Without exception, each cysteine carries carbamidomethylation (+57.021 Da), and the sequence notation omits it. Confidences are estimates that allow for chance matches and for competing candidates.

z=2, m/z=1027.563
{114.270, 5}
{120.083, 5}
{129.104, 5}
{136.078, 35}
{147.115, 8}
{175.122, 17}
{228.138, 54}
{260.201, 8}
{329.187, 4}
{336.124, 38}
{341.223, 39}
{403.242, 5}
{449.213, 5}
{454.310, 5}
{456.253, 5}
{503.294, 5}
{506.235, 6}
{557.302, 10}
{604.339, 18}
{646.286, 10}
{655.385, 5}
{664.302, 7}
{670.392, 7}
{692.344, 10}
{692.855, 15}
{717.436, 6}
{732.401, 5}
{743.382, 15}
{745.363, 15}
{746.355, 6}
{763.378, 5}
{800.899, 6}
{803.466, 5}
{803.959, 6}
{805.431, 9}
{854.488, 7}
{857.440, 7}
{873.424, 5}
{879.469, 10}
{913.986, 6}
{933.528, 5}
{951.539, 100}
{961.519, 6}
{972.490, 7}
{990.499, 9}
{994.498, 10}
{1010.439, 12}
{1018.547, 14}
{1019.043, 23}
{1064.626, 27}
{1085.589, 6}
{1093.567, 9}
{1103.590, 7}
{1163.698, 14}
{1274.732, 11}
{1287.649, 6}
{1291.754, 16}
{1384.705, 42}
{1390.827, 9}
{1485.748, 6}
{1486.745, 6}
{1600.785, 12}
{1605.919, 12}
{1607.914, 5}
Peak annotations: 147.115 = y1 +K, 260.201 = y2 +I, 503.294 = y4 +NE, 604.339 = y5 +T, 854.488 = y7 +HI, 951.539 = y8 +P, 1064.626 = y9 +I, 1163.698 = y10 +V, 1291.754 = y11 +Q, 1390.827 = y12 +V, 1605.919 = y15 +GGT, 803.466 = y15^2, 336.124 = b3 +GDY, 449.213 = b4 +L, 506.235 = b5 +G, 664.302 = b7 +GT, 763.378 = b8 +V, 990.499 = b10 +QV, 1103.590 = b11 +I, 129.104 = y1-H2O, 933.528 = y8-H2O, 1274.732 = y11-NH3, 646.286 = b7-H2O, 745.363 = b8-H2O, 873.424 = b9-H2O, 972.490 = b10-H2O, 1019.043 = prec-NH3^2, 329.187 = internal TVQ, 692.344 = internal PHITNE, 136.078 = immonium Y
Potential peptides:
* GDYLGGTVQVIPHITNEIK (99%)
Modifications: none
Formula: C92H148N24O29
Bond coverage: 13 of 18
Protein: CTP synthase (pyrG, A0A1D2JY35)
Location: 105-123
Neutral mass: 2053.111 Da
Order not shown by the fragments: G1-Y3, G6-T7, H13-I14, N16-E17
Apparently also in the isolation window: INIIDTPGHVDFTVEVER (2+), giving 175.122 = y1, 228.138 = b2, 341.223 = b3, 454.310 = b4, 670.392 = b6, 732.401 = y6, 879.469 = y7, 961.519 = b9, 994.498 = y8, 1093.567 = y9, 1287.649 = y11, 1384.705 = y12, 1485.748 = y13, 1600.785 = y14

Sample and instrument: Sample conditions: material: bacterial cells; medium: meat simulation medium; time: exponential growth phase. Proteins were digested with trypsin. These are HCD spectra acquired on Q Exactive HF-X.